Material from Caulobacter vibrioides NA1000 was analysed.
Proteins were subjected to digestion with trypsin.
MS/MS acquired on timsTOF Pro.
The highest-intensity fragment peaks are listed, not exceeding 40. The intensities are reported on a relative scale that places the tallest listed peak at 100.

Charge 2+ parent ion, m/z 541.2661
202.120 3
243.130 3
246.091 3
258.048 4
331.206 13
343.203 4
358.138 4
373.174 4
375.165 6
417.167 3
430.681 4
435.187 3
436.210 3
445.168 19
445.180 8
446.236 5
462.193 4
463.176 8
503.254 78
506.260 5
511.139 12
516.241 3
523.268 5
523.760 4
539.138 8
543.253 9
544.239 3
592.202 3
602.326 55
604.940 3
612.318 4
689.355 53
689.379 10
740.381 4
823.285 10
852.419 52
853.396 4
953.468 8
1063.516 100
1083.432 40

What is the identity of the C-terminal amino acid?
That is arginine (R).

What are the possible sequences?
QTYSVGDVGR
Est. probability: 0.99

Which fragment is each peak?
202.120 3 a2
243.130 3 y5-H2O²⁺
246.091 3 ?
258.048 4 ?
331.206 13 y3
343.203 4 ?
358.138 4 ?
373.174 4 ?
375.165 6 b3-H2O
417.167 3 ?
430.681 4 ?
435.187 3 ?
436.210 3 ?
445.168 19 ?
445.180 8 ?
446.236 5 y4
462.193 4 b4-H2O
463.176 8 b4-NH3
503.254 78 y5
506.260 5 ?
511.139 12 ?
516.241 3 ?
523.268 5 ?
523.760 4 ?
539.138 8 ?
543.253 9 ?
544.239 3 ?
592.202 3 ?
602.326 55 y6
604.940 3 ?
612.318 4 ?
689.355 53 y7
689.379 10 ?
740.381 4 ?
823.285 10 ?
852.419 52 y8
853.396 4 ?
953.468 8 y9
1063.516 100 ?
1083.432 40 ?

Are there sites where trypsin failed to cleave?
None present.